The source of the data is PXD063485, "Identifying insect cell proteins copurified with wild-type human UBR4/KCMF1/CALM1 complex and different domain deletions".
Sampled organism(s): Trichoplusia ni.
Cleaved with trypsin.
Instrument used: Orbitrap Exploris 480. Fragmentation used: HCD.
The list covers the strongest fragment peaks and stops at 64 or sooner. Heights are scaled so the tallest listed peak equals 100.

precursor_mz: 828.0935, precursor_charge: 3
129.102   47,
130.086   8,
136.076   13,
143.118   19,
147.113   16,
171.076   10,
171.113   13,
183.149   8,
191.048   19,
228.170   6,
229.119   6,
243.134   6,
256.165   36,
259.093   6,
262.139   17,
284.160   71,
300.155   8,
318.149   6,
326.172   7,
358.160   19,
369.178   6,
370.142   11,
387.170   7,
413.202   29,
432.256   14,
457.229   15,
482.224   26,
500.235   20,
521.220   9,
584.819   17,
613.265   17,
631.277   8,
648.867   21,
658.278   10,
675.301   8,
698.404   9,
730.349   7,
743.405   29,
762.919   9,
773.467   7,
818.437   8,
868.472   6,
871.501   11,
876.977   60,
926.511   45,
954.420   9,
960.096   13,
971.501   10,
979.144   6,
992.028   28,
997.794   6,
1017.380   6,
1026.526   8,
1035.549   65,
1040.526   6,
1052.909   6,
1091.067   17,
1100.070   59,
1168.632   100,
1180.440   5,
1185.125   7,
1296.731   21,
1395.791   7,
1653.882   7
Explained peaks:
147.113: y1 +K
432.256: y3 +RE
743.405: y6 +PVD
871.501: y7 +K
1168.632: y10 +PAE
584.819: y10^2+
1296.731: y11 +K
648.867: y11^2+
1395.791: y12 +V
698.404: y12^2+
762.919: y13^2+ +E
1653.882: y14 +E
876.977: y15^2+ +V
926.511: y16^2+ +V
992.028: y17^2+ +M
1035.549: y18^2+ +S
1100.070: y19^2+ +E
1185.125: y21^2+ +GL
171.076: b2 +(ac)-AG
284.160: b3 +L
413.202: b4 +E
500.235: b5 +S
631.277: b6 +M
730.349: b7 +V
129.102: y1-H2O
130.086: y1-NH3
818.437: y14-H2O^2+
868.472: y15-NH3^2+
1091.067: y19-H2O^2+
482.224: b5-H2O
613.265: b6-H2O
256.165: a3
143.118: internal-GL-CO
171.113: internal-GL
228.170: internal-VK
229.119: internal-VE
243.134: internal-LE
259.093: internal-EE
300.155: internal-GLE
318.149: internal-SMV
358.160: internal-VEE
457.229: internal-VVEE
Match: (ac)-AGLESMVVEEVKPAEKPVDREK (confidence 0.90)
Modified residues: acetylation on the N-terminus; Chemical formula: C107H180N28O37S; Precursor mass error: -8.0 ppm; Explained intensity: 83%; Cleavages seen: 16 of 21; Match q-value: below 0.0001; Source protein: Histone deacetylase complex subunit SAP18 (LOC113498124, A0A7E5W004); Residues: 2-23; Measured neutral mass: 2481.259 Da; Stretches of unproven order: P13-E15, P17-D19, R20-E21